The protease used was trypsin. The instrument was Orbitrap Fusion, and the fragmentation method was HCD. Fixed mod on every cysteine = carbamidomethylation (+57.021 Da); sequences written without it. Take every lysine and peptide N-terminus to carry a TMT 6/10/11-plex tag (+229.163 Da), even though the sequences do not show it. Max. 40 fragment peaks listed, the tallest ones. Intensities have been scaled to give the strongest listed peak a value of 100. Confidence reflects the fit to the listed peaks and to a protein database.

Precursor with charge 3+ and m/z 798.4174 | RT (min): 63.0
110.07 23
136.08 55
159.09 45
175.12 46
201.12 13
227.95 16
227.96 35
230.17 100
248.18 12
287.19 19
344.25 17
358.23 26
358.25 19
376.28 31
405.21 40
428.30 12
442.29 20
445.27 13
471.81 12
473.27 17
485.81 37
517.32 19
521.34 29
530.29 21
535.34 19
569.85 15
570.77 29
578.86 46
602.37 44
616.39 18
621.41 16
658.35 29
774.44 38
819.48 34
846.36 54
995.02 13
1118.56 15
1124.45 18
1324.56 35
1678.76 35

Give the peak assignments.
y1 175.12
y3 405.21
y6 846.36
y8 1124.45
y10 1324.56
y14 1678.76
b1 358.23
b2 2+ 358.25
b4 2+ 442.29
b5 2+ 485.81
b6 2+ 535.34
b7 2+ 578.86
b10 2+ 774.44
b13 2+ 995.02
b7-H2O 2+ 569.85
internal SL 201.12
imm Y 136.08
cleaved tag 230.17

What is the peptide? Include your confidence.
QKPASVSLYDYYDTER
Posterior probability: 99%

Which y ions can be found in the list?
y1, y3, y6, y8, y10 and y14.

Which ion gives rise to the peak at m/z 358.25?
m/z 358.25 corresponds to b2 2+, i.e. the first 2 residues (QK), charge 2+.

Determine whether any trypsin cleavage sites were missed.
No missed sites.